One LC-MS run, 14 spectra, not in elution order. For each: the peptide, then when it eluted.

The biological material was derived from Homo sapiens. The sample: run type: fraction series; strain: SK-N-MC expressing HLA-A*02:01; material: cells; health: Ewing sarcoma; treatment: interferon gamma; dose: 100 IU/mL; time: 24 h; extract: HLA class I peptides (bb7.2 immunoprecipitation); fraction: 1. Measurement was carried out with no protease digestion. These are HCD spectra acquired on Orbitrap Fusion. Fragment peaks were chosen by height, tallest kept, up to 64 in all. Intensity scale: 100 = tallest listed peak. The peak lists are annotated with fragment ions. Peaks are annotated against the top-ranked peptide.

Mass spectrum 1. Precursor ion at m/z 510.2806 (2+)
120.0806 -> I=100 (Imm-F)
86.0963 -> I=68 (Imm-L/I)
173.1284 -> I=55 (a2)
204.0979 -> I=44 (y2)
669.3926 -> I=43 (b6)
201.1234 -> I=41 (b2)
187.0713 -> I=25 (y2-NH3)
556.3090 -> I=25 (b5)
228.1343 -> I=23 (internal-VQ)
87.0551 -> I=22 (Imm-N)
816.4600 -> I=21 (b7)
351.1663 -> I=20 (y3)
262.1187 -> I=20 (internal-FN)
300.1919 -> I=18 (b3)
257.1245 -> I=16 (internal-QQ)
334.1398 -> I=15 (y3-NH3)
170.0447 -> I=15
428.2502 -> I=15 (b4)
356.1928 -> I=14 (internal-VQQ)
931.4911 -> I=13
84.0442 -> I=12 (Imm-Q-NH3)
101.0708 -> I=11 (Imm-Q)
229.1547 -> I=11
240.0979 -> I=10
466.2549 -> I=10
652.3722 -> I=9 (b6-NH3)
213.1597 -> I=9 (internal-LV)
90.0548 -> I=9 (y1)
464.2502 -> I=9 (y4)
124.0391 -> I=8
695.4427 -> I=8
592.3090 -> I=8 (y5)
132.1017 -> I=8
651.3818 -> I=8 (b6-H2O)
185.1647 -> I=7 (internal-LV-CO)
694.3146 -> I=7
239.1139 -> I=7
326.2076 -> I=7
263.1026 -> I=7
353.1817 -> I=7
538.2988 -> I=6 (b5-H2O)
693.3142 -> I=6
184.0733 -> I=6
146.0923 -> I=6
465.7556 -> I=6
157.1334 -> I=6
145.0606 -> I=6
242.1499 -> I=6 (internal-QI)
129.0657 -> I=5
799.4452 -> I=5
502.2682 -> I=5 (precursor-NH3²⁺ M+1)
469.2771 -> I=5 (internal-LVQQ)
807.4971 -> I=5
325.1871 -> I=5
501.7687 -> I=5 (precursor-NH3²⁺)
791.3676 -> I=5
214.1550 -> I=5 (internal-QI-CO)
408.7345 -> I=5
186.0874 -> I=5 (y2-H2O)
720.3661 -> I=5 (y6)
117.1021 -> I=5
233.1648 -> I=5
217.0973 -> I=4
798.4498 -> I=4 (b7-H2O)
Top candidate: SLVQQIFNA
P(correct): 99%
Recorded at 92.9 min

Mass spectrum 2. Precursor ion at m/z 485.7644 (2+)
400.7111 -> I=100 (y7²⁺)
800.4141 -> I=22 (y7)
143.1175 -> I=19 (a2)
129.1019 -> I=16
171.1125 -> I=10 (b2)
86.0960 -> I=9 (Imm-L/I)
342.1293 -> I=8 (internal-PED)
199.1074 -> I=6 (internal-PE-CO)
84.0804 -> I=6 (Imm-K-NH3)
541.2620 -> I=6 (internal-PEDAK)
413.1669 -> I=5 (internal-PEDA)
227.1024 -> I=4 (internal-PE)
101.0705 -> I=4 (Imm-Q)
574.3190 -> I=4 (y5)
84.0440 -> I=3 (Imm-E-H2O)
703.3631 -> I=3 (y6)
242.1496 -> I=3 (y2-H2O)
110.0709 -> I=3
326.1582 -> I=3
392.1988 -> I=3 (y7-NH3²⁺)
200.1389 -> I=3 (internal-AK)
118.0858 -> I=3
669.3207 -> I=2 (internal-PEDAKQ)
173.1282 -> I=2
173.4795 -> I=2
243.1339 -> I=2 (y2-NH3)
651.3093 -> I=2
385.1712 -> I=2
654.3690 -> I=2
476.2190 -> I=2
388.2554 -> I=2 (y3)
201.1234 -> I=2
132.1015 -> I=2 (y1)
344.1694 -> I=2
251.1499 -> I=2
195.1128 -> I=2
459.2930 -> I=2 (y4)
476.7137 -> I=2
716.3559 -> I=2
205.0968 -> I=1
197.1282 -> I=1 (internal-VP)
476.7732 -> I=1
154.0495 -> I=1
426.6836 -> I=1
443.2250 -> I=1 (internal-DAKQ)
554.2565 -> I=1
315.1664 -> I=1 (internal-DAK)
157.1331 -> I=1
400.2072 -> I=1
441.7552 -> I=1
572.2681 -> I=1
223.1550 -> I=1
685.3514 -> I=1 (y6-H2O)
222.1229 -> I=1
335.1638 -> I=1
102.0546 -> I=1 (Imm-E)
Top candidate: AVPEDAKQL
P(correct): 99%
Recorded at 33.2 min

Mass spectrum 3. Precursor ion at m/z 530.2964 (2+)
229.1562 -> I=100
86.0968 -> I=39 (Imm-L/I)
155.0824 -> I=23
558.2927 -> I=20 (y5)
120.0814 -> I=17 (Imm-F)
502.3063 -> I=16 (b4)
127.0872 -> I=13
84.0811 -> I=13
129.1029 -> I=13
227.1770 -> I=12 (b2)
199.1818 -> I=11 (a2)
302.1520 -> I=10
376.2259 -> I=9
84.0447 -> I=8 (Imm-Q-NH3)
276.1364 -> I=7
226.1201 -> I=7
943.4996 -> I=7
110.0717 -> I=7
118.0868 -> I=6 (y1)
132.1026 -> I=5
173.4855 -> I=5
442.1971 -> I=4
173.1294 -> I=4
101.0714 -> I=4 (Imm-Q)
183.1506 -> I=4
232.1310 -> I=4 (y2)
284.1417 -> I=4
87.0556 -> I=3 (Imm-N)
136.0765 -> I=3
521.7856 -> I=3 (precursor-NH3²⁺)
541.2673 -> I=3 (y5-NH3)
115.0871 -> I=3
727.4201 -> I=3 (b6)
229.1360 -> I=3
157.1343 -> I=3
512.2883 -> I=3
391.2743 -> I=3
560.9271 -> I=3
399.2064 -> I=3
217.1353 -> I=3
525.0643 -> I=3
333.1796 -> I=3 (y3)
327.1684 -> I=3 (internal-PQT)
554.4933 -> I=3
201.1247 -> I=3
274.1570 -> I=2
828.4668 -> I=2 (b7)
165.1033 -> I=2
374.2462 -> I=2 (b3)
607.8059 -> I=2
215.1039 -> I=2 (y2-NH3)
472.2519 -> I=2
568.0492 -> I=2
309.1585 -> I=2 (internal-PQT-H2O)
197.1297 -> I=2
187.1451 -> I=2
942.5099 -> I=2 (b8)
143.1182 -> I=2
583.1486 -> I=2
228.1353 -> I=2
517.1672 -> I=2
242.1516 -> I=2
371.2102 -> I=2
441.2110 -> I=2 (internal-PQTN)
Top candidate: ILFQPQTNV
P(correct): 99%
Recorded at 75.2 min

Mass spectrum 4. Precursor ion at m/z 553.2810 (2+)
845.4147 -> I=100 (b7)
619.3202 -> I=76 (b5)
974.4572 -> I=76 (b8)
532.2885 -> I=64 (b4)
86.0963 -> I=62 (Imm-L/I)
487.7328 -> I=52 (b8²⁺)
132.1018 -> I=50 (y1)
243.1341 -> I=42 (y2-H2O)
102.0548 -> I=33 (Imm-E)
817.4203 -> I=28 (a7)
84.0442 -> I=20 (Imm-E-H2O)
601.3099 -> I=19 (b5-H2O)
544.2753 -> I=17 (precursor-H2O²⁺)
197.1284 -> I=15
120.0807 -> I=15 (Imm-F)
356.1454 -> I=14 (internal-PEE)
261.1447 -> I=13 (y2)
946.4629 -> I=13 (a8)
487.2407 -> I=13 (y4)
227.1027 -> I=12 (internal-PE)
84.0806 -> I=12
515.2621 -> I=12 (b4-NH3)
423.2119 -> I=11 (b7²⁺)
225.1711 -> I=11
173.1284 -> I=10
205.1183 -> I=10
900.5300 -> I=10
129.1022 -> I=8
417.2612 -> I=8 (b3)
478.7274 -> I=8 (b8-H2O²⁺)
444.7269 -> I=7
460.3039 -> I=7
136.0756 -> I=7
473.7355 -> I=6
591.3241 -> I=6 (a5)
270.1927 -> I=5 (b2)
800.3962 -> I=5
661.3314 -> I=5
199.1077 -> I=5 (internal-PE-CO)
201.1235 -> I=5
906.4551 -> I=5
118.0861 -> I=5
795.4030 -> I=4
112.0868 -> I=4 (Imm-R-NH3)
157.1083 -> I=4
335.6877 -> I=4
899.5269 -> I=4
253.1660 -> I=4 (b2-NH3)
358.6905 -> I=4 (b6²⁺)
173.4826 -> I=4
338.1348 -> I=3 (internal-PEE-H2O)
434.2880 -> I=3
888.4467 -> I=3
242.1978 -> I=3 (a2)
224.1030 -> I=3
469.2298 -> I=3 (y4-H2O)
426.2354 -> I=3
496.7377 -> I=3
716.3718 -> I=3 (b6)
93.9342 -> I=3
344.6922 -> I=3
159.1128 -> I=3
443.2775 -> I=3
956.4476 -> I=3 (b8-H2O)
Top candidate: RIFDSPEEL
P(correct): 99%
Recorded at 65.0 min

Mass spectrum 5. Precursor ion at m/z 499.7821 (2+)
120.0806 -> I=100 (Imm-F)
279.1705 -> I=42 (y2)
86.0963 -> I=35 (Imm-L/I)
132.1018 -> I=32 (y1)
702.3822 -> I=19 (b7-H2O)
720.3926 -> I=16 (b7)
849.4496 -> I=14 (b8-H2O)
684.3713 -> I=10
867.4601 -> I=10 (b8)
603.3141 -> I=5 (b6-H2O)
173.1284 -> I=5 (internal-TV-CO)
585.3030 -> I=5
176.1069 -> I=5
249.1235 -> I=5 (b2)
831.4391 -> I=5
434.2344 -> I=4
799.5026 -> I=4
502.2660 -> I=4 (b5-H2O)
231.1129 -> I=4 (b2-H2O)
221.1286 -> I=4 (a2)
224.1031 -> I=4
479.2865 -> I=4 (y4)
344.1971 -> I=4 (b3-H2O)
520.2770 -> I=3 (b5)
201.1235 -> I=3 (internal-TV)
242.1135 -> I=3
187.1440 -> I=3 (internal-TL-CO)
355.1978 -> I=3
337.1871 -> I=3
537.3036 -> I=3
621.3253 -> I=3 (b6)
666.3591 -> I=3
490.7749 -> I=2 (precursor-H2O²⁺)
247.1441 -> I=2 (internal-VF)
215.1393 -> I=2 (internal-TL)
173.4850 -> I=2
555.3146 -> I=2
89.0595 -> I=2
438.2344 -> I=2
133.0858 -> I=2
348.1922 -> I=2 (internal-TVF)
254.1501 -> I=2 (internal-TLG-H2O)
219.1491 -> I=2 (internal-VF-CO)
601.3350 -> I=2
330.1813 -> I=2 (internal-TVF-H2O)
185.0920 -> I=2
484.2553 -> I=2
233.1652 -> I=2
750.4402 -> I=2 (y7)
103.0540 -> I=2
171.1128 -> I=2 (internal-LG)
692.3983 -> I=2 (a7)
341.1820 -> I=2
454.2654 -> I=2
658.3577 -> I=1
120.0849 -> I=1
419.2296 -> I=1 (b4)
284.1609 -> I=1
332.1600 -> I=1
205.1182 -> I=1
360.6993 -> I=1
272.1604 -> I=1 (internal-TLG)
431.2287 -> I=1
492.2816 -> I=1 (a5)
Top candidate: FTLGTTVFL
P(correct): 99%
Recorded at 108.2 min

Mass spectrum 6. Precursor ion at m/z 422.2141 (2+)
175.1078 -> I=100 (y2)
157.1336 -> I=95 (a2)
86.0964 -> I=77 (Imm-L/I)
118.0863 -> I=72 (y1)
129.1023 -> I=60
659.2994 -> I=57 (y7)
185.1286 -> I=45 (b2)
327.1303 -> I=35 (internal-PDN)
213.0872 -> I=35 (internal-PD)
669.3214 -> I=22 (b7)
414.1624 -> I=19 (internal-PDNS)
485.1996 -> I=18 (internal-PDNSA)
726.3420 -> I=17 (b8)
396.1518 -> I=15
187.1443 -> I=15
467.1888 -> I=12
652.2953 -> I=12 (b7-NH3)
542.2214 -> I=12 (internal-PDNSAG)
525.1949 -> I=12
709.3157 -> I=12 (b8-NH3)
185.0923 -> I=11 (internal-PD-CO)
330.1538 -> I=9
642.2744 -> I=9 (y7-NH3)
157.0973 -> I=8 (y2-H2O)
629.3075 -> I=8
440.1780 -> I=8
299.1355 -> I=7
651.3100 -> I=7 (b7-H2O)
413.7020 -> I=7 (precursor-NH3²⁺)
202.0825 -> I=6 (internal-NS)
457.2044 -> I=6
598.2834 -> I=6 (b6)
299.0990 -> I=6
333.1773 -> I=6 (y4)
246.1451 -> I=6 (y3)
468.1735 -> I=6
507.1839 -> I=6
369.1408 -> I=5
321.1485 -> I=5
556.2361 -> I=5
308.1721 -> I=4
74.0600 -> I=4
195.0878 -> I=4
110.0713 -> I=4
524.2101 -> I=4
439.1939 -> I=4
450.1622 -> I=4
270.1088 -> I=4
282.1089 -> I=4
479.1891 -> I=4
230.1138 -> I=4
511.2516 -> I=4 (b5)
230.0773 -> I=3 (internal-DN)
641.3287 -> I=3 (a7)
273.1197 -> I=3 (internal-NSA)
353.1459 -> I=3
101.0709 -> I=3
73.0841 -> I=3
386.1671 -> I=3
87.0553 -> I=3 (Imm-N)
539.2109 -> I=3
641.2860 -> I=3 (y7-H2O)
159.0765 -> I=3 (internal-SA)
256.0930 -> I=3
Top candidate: ALPDNSAGV
P(correct): 99%
Recorded at 43.2 min

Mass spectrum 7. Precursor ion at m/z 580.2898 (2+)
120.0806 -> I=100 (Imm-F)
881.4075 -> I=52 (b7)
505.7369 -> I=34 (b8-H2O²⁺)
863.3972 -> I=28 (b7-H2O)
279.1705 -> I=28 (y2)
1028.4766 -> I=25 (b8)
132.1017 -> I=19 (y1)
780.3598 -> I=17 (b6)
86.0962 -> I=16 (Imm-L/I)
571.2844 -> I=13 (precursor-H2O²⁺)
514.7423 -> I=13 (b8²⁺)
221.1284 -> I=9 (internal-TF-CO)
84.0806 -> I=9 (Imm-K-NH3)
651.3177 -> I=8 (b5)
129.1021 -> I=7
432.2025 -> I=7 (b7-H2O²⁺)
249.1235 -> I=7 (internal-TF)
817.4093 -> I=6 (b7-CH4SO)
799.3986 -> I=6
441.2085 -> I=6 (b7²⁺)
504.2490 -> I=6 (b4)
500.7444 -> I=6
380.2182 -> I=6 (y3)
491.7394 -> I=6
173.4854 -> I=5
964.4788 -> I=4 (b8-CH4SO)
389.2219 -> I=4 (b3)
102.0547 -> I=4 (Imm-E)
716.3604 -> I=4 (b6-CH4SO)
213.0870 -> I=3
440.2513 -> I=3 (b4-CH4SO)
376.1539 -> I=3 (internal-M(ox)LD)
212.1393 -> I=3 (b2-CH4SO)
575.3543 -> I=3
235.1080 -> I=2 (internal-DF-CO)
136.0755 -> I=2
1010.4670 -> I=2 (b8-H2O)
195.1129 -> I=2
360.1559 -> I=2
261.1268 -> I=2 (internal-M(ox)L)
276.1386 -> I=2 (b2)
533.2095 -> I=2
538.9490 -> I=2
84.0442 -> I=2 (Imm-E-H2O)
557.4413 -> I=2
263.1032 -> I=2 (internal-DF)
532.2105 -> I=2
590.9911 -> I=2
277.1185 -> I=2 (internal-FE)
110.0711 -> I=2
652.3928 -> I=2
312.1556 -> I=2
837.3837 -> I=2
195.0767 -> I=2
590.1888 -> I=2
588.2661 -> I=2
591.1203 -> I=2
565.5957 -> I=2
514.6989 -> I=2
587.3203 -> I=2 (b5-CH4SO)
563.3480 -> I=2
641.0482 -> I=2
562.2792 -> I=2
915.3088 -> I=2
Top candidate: KM(ox)LDFETFL
P(correct): 99%
Recorded at 87.7 min

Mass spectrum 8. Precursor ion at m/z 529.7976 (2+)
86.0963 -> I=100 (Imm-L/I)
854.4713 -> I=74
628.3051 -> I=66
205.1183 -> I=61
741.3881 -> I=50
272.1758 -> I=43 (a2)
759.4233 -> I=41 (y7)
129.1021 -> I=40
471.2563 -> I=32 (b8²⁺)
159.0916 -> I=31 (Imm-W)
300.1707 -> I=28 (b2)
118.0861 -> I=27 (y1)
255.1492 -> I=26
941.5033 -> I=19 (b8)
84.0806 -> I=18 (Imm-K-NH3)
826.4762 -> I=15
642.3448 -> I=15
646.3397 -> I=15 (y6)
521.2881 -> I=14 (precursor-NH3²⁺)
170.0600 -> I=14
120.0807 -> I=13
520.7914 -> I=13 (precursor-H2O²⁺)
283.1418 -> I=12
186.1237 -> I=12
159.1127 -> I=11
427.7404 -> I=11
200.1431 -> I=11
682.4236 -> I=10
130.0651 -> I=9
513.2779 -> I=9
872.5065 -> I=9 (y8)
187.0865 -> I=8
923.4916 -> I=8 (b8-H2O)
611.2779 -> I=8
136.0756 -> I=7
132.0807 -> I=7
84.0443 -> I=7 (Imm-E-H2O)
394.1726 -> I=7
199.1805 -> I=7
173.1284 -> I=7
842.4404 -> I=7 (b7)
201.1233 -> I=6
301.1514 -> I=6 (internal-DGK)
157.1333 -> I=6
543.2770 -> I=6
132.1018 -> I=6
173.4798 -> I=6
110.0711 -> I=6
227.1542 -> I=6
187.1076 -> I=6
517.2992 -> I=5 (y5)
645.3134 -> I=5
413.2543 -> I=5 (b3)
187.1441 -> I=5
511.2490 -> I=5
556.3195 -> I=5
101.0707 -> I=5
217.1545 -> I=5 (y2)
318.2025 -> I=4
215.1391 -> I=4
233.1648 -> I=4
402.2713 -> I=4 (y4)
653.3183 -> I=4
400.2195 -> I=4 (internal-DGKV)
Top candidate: WLIEDGKVV
P(correct): 99%
Recorded at 70.3 min

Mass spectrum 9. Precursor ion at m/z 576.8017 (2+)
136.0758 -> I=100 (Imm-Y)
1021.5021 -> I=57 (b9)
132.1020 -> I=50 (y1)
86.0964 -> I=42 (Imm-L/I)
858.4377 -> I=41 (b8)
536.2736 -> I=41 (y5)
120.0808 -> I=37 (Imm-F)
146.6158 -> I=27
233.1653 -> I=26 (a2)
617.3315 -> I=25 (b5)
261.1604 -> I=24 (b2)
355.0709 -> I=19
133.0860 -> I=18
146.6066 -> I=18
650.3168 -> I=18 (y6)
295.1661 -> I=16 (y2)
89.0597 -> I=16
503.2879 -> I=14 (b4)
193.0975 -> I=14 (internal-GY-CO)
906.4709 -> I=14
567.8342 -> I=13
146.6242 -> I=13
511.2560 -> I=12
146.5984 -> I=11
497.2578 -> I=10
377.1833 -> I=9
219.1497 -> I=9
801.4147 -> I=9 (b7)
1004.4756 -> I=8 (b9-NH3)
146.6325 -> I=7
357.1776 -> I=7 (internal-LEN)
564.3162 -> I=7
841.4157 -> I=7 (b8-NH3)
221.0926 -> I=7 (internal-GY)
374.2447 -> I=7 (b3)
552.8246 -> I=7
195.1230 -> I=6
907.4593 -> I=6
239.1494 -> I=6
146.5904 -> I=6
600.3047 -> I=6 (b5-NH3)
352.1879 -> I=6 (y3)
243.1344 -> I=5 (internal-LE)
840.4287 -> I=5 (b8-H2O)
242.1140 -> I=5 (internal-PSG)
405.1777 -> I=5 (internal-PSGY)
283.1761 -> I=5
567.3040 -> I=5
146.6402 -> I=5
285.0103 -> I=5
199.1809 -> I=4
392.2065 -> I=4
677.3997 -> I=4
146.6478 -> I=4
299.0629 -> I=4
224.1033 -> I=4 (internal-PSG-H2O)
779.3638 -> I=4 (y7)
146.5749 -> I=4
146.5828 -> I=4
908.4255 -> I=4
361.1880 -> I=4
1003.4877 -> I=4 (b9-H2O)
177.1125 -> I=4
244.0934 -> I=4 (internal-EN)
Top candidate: FLLENPSGYL
P(correct): 99%
Recorded at 98.8 min

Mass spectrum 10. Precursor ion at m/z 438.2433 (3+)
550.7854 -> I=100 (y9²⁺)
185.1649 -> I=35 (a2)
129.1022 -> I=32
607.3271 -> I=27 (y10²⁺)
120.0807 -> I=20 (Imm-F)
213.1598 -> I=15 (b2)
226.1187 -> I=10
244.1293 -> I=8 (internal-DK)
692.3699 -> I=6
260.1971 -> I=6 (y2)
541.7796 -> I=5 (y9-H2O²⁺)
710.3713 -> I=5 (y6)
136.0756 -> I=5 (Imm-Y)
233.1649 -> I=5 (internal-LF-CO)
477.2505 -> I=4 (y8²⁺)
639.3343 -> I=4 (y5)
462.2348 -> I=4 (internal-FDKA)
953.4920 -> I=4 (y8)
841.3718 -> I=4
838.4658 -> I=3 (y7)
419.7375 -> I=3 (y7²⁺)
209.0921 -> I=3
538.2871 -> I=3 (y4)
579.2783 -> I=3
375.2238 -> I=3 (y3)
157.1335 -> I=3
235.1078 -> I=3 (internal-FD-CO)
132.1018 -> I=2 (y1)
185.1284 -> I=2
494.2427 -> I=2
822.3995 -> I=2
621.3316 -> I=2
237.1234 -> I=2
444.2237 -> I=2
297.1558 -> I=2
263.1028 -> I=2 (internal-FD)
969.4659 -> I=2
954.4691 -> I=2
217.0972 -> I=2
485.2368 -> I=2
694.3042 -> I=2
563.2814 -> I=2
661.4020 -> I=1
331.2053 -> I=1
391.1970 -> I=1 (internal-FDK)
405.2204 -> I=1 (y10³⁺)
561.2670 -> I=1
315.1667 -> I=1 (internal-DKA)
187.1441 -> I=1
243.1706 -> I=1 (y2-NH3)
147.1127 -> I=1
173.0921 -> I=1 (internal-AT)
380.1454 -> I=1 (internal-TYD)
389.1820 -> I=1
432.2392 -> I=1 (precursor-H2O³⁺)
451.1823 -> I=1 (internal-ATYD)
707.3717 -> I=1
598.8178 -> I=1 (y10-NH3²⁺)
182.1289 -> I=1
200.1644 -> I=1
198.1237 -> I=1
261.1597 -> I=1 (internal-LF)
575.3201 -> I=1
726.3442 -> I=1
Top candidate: VLFDKATYDKL
P(correct): 99%
Recorded at 60.0 min

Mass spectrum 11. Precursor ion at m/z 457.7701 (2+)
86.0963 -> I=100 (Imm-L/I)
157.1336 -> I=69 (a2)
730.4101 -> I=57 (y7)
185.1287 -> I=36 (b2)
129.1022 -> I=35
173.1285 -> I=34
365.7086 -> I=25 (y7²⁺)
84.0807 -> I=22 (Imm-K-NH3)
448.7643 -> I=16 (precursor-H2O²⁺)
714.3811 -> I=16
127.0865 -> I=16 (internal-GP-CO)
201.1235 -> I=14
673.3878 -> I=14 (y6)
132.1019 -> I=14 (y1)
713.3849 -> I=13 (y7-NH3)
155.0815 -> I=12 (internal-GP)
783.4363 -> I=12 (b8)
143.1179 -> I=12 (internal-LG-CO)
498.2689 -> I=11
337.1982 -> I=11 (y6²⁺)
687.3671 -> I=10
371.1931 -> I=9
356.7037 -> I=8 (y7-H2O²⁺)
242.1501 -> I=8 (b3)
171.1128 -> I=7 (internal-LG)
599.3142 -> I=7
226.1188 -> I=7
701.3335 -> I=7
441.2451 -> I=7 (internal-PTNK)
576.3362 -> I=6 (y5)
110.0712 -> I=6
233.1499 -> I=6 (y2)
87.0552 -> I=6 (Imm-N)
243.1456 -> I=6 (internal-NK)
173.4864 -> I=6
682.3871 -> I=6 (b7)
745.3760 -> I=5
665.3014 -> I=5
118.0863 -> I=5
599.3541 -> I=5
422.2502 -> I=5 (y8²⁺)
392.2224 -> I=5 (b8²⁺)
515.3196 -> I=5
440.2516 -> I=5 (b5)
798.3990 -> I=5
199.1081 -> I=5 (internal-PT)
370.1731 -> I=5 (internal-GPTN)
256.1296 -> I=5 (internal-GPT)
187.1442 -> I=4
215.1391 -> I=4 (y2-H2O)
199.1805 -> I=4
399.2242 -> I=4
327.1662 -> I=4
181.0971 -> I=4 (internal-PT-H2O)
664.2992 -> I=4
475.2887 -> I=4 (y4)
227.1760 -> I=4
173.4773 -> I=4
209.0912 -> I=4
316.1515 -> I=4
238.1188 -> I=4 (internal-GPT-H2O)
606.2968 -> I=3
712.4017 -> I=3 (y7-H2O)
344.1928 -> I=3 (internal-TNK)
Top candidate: ALGPTNKTL
P(correct): 99%
Recorded at 35.4 min

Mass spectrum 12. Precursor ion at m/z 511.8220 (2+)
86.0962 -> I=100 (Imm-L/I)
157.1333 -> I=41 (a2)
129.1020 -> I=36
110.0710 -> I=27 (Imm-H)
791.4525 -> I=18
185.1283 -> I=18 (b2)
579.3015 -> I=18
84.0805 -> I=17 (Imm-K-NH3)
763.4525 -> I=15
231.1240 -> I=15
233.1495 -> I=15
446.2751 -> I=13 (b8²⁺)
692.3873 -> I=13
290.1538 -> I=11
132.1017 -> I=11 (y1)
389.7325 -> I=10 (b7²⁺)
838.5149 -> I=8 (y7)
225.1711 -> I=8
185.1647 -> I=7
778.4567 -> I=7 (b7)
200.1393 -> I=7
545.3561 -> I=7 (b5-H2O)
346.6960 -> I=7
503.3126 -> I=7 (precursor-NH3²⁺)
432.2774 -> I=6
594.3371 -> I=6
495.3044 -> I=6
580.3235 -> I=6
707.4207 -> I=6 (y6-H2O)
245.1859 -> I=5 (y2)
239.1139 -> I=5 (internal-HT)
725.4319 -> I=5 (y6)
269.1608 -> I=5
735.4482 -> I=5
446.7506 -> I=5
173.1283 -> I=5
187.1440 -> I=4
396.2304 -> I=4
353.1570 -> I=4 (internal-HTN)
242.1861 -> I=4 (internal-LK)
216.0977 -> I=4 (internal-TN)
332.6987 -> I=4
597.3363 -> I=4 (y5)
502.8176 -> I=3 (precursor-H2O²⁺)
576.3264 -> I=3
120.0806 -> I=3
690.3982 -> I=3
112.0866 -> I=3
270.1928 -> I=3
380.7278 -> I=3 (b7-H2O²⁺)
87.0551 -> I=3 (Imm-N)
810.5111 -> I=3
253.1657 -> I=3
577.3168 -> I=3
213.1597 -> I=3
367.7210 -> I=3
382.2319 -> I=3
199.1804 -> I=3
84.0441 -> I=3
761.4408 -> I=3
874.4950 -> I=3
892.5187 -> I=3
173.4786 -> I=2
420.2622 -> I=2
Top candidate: ALLKHTNLL
P(correct): 99%
Recorded at 51.5 min

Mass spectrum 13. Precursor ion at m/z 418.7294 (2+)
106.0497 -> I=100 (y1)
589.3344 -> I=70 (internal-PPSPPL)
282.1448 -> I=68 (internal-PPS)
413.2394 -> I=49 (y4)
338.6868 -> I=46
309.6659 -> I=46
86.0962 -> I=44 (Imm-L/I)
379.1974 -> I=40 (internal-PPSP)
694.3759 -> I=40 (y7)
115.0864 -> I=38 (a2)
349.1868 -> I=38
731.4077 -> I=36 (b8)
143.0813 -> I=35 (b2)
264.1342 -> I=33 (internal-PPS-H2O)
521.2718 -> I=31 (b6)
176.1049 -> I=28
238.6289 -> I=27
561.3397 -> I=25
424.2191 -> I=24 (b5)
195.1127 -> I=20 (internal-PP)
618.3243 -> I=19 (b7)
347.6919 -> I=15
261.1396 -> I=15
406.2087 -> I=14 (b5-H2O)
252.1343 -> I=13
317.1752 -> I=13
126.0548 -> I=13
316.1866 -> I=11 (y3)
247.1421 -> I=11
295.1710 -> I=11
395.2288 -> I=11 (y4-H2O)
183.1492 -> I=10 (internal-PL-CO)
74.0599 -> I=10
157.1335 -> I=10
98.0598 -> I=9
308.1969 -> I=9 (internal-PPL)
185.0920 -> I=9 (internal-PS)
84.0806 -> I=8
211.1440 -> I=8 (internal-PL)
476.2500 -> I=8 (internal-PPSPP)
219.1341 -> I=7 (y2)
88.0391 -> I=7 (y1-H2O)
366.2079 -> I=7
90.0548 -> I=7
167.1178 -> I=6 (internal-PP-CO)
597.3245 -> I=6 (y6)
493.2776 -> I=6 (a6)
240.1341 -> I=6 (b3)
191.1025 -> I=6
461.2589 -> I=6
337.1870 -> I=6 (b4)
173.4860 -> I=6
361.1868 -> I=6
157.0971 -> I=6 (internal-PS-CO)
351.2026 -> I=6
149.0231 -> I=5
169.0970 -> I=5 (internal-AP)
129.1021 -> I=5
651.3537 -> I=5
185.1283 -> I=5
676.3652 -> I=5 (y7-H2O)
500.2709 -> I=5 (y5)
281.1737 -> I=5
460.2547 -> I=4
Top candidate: AAPPSPPLS
P(correct): 99%
Recorded at 46.5 min

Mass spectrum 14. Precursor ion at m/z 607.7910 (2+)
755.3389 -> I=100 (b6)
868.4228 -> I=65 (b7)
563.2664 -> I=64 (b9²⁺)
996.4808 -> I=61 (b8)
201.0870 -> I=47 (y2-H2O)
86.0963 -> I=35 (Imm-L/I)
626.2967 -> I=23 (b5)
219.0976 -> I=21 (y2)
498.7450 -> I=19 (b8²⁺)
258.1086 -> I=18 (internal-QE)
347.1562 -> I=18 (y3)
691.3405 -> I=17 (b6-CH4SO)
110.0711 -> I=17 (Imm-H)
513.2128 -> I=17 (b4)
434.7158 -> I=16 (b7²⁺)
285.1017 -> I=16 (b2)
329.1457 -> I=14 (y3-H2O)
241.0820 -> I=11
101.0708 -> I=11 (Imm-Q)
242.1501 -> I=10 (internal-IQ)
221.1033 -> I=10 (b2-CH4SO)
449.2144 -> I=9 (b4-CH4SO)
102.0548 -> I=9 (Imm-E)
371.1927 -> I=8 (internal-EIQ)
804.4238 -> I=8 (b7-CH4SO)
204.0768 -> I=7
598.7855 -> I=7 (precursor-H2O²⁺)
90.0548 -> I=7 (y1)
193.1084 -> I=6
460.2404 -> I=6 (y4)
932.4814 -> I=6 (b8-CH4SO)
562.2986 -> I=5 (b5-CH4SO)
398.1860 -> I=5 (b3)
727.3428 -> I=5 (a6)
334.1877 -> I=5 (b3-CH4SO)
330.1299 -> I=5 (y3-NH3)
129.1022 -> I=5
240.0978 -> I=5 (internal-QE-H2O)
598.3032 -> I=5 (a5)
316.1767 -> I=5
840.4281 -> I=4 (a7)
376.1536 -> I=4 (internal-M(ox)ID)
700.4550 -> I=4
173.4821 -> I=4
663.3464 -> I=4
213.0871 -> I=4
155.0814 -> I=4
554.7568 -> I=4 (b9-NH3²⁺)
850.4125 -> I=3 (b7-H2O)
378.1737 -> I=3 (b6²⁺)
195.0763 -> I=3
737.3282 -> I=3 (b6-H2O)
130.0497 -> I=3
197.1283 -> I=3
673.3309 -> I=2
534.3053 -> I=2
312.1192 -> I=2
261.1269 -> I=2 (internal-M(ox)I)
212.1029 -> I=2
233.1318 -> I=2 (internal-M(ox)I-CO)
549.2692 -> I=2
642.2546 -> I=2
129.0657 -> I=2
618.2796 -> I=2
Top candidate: HM(ox)IDLEIQEA
P(correct): 99%
Recorded at 56.8 min